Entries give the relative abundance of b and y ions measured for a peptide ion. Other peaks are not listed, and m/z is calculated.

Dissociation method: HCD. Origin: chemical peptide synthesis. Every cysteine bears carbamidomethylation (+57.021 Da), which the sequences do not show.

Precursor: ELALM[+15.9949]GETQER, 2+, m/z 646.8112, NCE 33
pic 175.119 / 12 = y1
pic 243.134 / 4 = b2
pic 304.162 / 100 = y2
pic 314.171 / 14 = b3
pic 427.255 / 7 = b4
pic 574.291 / 43 = b5
pic 861.402 / 4 = b8

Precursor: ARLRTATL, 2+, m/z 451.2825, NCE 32
pic 132.102 / 100 = y1
pic 228.146 / 25 = b2
pic 233.150 / 88 = y2
pic 249.169 / 38 = b4 2+
pic 299.693 / 25 = b5 2+
pic 335.211 / 25 = b6 2+
pic 385.735 / 50 = b7 2+
pic 415.764 / 25 = y7 2+
pic 561.336 / 38 = y5
pic 674.420 / 100 = y6

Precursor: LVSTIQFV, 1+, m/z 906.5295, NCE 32
pic 118.086 / 34 = y1
pic 213.160 / 100 = b2
pic 265.155 / 18 = y2
pic 300.192 / 24 = b3
pic 393.213 / 38 = y3
pic 401.239 / 50 = b4
pic 514.324 / 28 = b5
pic 642.382 / 12 = b6
pic 789.451 / 16 = b7

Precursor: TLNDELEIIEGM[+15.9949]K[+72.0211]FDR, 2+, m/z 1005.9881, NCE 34
pic 175.119 / 97 = y1
pic 215.139 / 56 = b2
pic 290.146 / 14 = y2
pic 329.182 / 14 = b3
pic 437.214 / 22 = y3
pic 444.209 / 26 = b4
pic 542.261 / 8 = y8 2+
pic 573.251 / 18 = b5
pic 637.330 / 22 = y4
pic 686.336 / 11 = b6
pic 815.378 / 19 = b7
pic 841.387 / 81 = y6
pic 918.932 / 8 = b15 2+
pic 970.430 / 68 = y7
pic 1083.514 / 100 = y8
pic 1196.598 / 67 = y9
pic 1325.641 / 67 = y10
pic 1438.725 / 31 = y11

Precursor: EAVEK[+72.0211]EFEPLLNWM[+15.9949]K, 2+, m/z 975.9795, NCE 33
pic 147.113 / 82 = y1
pic 201.087 / 100 = b2
pic 294.148 / 81 = y2
pic 300.155 / 87 = b3
pic 480.228 / 75 = y3
pic 594.270 / 67 = y4
pic 629.314 / 34 = b5
pic 736.369 / 90 = b12 2+
pic 917.491 / 96 = y7
pic 1046.534 / 39 = y8
pic 1193.602 / 37 = y9
pic 1322.645 / 54 = y10

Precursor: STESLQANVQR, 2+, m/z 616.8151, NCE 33
pic 175.119 / 45 = y1
pic 189.087 / 35 = b2
pic 587.326 / 89 = y5
pic 715.385 / 100 = y6
pic 915.501 / 65 = y8

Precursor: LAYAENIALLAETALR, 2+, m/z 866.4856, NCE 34
pic 175.119 / 18 = y1
pic 185.128 / 15 = b2
pic 288.203 / 4 = y2
pic 348.192 / 19 = b3
pic 359.240 / 3 = y3
pic 419.229 / 6 = b4
pic 460.288 / 13 = y4
pic 548.271 / 3 = b5
pic 589.330 / 9 = y5
pic 660.367 / 33 = y6
pic 662.314 / 6 = b6
pic 773.452 / 36 = y7
pic 775.398 / 5 = b7
pic 846.436 / 1 = b8
pic 886.536 / 36 = y8
pic 957.573 / 100 = y9
pic 1070.657 / 21 = y10
pic 1184.700 / 37 = y11
pic 1313.742 / 27 = y12
pic 1384.779 / 22 = y13
pic 1547.843 / 6 = y14
pic 1618.880 / 1 = y15

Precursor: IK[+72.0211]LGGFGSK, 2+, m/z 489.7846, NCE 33
pic 147.113 / 11 = y1
pic 234.145 / 8 = y2
pic 291.166 / 15 = y3
pic 314.207 / 35 = b2
pic 427.292 / 3 = b3
pic 433.243 / 9 = y8 2+
pic 438.235 / 8 = y4
pic 495.256 / 10 = y5
pic 552.278 / 54 = y6
pic 665.362 / 100 = y7
pic 865.478 / 43 = y8

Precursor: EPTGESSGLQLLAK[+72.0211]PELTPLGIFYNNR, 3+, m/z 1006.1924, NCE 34
pic 175.119 / 61 = y1
pic 227.103 / 45 = b2
pic 289.162 / 12 = y2
pic 357.172 / 30 = y5 2+
pic 385.172 / 13 = b4
pic 403.205 / 13 = y3
pic 713.337 / 27 = y5
pic 767.407 / 16 = y13 2+
pic 1093.579 / 100 = y9
pic 1099.527 / 20 = b11
pic 1194.627 / 50 = y10
pic 1212.611 / 19 = b12
pic 1533.806 / 93 = y13

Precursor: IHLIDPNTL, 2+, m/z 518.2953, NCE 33
pic 132.102 / 24 = y1
pic 233.150 / 46 = y2
pic 251.150 / 91 = b2
pic 296.676 / 2 = b5 2+
pic 364.234 / 76 = b3
pic 402.224 / 2 = b7 2+
pic 444.245 / 11 = y4
pic 452.748 / 13 = b8 2+
pic 477.318 / 22 = b4
pic 592.345 / 100 = b5
pic 689.398 / 12 = b6
pic 803.441 / 37 = b7
pic 904.489 / 7 = b8

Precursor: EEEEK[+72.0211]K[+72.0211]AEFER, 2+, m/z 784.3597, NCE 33
pic 175.119 / 36 = y1
pic 259.092 / 31 = b2
pic 304.162 / 13 = y2
pic 388.135 / 4 = b3
pic 451.230 / 31 = y3
pic 459.209 / 7 = b6 2+
pic 526.275 / 8 = y7 2+
pic 580.273 / 33 = y4
pic 651.310 / 100 = y5
pic 851.426 / 90 = y6
pic 1051.542 / 49 = y7
pic 1180.584 / 35 = y8
pic 1309.627 / 25 = y9

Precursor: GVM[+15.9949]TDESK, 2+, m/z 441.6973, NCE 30
pic 147.113 / 20 = y1
pic 157.097 / 53 = b2
pic 234.145 / 45 = y2
pic 304.133 / 10 = b3
pic 363.187 / 19 = y3
pic 363.652 / 14 = y6 2+
pic 413.187 / 4 = y7 2+
pic 478.214 / 27 = y4
pic 579.262 / 63 = y5
pic 726.297 / 100 = y6